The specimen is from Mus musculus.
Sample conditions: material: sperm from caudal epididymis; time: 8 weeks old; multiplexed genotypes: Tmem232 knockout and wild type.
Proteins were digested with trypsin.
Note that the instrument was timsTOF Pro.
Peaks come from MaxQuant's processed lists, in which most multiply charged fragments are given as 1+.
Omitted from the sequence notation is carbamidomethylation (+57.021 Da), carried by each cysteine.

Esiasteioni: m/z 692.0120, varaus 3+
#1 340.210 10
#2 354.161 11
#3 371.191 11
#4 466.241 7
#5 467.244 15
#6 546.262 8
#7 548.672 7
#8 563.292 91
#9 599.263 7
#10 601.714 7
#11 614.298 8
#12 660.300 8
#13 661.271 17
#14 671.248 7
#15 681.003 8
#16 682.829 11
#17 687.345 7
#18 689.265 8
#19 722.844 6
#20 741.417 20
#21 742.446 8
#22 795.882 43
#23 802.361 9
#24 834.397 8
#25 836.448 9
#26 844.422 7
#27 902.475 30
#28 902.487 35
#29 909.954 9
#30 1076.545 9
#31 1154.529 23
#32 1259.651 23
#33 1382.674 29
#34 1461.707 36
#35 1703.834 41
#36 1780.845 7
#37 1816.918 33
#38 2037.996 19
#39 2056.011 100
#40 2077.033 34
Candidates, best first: {"QEILESDGKGDPNKPSGFR": "highly likely, 90%"}
Mods: none | Elemental formula: C88H140N26O32 | Precursor error: +0.7 ppm | Intensity explained: 49% | Bond coverage: 8 of 18 | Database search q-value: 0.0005 | Protein's organism: Mus musculus | Precursor neutral mass: 2073.014 Da | Peptide ends: one end was not made by the enzyme
Peak annotations:
466.24: y4
563.29: y5
902.49: y8
1259.65: y12
1461.71: y14
795.88: y15 2+
1703.83: y16
1816.92: y17
371.19: b3
546.26: y5-NH3
722.84: y14-NH3 2+
354.16: b3-NH3
467.24: b4-NH3
1154.53: b11-H2O